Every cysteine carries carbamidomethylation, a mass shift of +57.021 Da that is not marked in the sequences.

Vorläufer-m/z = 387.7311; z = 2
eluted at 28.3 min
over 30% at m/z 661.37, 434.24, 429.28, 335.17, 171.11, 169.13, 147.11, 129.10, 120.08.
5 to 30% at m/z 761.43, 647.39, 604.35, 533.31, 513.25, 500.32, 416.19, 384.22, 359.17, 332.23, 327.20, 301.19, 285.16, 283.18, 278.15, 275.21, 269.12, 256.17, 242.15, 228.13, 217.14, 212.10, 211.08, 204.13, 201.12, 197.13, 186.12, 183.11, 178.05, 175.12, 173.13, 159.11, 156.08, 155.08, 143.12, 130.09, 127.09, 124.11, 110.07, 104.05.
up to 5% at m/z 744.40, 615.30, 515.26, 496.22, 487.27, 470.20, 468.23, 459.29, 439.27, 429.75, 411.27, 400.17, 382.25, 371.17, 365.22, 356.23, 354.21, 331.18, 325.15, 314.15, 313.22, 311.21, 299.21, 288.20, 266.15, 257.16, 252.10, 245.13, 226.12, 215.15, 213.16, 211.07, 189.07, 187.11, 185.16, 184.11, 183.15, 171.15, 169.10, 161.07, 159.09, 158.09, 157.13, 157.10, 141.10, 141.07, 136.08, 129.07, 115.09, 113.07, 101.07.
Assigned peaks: 104.05 immonium M; 129.10 y1-18; 130.09 y1-17; 143.12 a2; 147.11 y1; 171.11 b2; 228.13 int. GAV; 242.15 b3; 256.17 int. VVG; 278.15 y2; 327.20 int. GAVV; 335.17 y3; 434.24 y4; 533.31 y5; 604.35 y6; 661.37 y7
Top candidate: LGAVVGMK
ID confidence: 99%
Calculated mass: 773.4469 Da
Matched intensity: 45%
Cleavages seen: 7 of 7
Residues whose order the peaks leave open: none

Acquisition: The sample was taken from Macrostomum lignano. Recorded for this sample: strain: DV1; material: tail tissue; extract: deglycosylated. Enzyme: trypsin. The instrument was Q Exactive, and the fragmentation method was HCD.